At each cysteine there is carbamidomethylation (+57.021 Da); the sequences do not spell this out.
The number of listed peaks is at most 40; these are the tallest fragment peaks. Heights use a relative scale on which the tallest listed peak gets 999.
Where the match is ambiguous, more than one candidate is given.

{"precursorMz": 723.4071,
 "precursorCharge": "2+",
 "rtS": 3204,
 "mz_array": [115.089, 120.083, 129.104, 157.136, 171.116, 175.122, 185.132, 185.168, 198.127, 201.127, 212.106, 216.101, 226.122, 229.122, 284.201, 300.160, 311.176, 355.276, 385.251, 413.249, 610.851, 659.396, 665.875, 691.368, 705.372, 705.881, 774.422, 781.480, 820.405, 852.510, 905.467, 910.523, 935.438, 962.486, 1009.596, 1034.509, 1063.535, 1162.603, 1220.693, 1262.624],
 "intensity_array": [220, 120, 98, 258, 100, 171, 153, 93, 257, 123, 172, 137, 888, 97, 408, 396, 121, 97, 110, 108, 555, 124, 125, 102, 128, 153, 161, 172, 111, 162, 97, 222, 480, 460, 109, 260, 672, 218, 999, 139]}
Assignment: LGIVTGMDLAQATR 99%
Mods: none
Monoisotopic mass: 1444.7708 Da
Precursor mass error: +19.9 ppm
Explained intensity: 25%
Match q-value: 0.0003
Order not fixed by the main ion series: L1-G2, L9-T13
Peak labels: 175.122 -> y1, 659.396 -> y6, 774.422 -> y7, 905.467 -> y8, 962.486 -> y9, 1063.535 -> y10, 1162.603 -> y11, 171.116 -> b2, 284.201 -> b3
Looks chimeric with: AIDLVDEACATIR (2+, m/z 723.87): 185.132 -> b2, 300.160 -> b3, 413.249 -> b4, 691.368 -> y6, 935.438 -> y8, 1034.509 -> y9, 1262.624 -> y11

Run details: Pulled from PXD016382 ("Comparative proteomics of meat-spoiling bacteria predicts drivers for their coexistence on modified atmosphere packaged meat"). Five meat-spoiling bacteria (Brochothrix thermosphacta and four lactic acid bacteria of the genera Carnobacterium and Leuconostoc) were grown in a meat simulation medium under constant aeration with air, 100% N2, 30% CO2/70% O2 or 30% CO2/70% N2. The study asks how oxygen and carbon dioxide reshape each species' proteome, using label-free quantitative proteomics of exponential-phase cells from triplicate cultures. The sample: material: bacterial cells; medium: meat simulation medium; time: exponential growth phase. Protein cleavage by trypsin. Which instrument and fragmentation? Q Exactive HF-X and HCD.